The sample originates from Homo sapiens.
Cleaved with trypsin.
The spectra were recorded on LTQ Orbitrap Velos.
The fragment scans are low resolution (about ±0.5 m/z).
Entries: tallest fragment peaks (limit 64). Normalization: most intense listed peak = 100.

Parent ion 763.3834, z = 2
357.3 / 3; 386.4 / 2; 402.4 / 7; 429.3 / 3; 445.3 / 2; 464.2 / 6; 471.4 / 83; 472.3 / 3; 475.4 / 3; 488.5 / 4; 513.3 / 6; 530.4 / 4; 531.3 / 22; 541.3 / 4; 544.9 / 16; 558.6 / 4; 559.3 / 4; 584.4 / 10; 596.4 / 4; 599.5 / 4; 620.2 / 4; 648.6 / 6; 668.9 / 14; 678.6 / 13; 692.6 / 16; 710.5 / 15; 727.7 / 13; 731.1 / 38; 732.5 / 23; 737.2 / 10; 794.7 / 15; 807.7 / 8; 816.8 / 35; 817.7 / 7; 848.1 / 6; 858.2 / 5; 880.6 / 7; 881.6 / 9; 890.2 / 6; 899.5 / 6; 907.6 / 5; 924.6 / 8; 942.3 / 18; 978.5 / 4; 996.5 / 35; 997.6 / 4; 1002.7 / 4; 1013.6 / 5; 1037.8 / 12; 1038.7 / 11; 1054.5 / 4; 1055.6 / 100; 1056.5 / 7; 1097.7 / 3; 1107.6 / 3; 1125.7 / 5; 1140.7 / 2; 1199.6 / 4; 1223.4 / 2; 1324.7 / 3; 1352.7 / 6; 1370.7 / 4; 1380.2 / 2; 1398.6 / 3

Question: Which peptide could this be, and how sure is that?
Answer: DLEMFASIC(cam)RKR
Confidence: high
Other possibilities: none found

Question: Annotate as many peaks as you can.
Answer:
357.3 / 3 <none>; 386.4 / 2 <none>; 402.4 / 7 <none>; 429.3 / 3 <none>; 445.3 / 2 <none>; 464.2 / 6 <none>; 471.4 / 83 <b4-H2O>; 472.3 / 3 <b4-H2O+i>; 475.4 / 3 <none>; 488.5 / 4 <none>; 513.3 / 6 <none>; 530.4 / 4 <none>; 531.3 / 22 <none>; 541.3 / 4 <none>; 544.9 / 16 <none>; 558.6 / 4 <none>; 559.3 / 4 <none>; 584.4 / 10 <none>; 596.4 / 4 <none>; 599.5 / 4 <none>; 620.2 / 4 <none>; 648.6 / 6 <none>; 668.9 / 14 <none>; 678.6 / 13 <none>; 692.6 / 16 <none>; 710.5 / 15 <none>; 727.7 / 13 <none>; 731.1 / 38 <none>; 732.5 / 23 <y5>; 737.2 / 10 <none>; 794.7 / 15 <b7>; 807.7 / 8 <none>; 816.8 / 35 <none>; 817.7 / 7 <none>; 848.1 / 6 <none>; 858.2 / 5 <none>; 880.6 / 7 <none>; 881.6 / 9 <none>; 890.2 / 6 <none>; 899.5 / 6 <none>; 907.6 / 5 <b8>; 924.6 / 8 <none>; 942.3 / 18 <none>; 978.5 / 4 <none>; 996.5 / 35 <none>; 997.6 / 4 <none>; 1002.7 / 4 <none>; 1013.6 / 5 <none>; 1037.8 / 12 <y8>; 1038.7 / 11 <none>; 1054.5 / 4 <none>; 1055.6 / 100 <none>; 1056.5 / 7 <none>; 1097.7 / 3 <none>; 1107.6 / 3 <none>; 1125.7 / 5 <none>; 1140.7 / 2 <none>; 1199.6 / 4 <none>; 1223.4 / 2 <none>; 1324.7 / 3 <none>; 1352.7 / 6 <none>; 1370.7 / 4 <none>; 1380.2 / 2 <none>; 1398.6 / 3 <none>

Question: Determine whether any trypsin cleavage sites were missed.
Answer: 2; cleavage was missed after R10 and K11.

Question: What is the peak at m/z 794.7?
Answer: The identity of the m/z 794.7 peak is b7: the first 7 residues (DLEMFAS), charge 1+.